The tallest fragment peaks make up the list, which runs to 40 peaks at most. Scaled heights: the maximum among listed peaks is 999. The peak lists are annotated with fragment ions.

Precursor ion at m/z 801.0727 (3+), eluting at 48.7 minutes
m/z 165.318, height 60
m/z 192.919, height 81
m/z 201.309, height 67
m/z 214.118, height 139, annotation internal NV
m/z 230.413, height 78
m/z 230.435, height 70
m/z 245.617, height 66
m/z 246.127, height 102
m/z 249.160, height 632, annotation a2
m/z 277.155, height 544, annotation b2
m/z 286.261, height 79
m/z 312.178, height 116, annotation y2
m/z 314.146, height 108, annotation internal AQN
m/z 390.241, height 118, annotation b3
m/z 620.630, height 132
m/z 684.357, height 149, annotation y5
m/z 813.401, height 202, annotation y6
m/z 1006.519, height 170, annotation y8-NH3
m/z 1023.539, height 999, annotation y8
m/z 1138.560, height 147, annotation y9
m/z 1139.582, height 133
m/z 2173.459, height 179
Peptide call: YLLAQNVSTC[Carbamidomethyl]IDPLEVC[Carbamidomethyl]LHR
Assignment confidence: good, 90%
Elemental formula: C104H169N29O32S2
Monoisotopic mass: 2400.1930 Da
Precursor mass error: +1.4 ppm
Matched intensity: 76%
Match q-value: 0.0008
Observed mass: 2400.196 Da
Order taken from the database: Y1-L2, A4-I11, P13-L14, V16-L18, H19-R20

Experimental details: The sample material stems from Salmo salar. Conditions of this sample: material: skin mucus; time: 7 weeks of feeding. The enzyme used for digestion was trypsin. Recorded with HCD fragmentation (instrument: Q Exactive).